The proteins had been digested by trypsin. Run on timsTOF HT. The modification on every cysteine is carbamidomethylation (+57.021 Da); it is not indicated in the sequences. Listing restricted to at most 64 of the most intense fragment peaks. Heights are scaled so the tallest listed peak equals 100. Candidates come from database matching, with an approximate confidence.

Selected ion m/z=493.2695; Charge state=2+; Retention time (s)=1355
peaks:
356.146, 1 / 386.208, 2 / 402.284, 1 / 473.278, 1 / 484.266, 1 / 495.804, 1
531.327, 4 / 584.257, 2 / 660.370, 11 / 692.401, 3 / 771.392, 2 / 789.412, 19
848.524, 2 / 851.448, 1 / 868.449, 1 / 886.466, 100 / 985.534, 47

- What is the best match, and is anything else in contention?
  VPEEEVKR (99%)

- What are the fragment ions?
  y3 +VKR 402.284 | y4 +E 531.327 | y5 +E 660.370 | y6 +E 789.412 | y7 +P 886.466 | b5 584.257 | y6-18^2 386.208 | y7-18 868.449 | p-18^2 484.266 | p 985.534 | internal PEE 356.146

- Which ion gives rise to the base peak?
  The peak at m/z 886.466 belongs to y7, i.e. the last 7 residues (PEEEVKR), charge 1+.

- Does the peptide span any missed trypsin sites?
  The count is 1, after K7.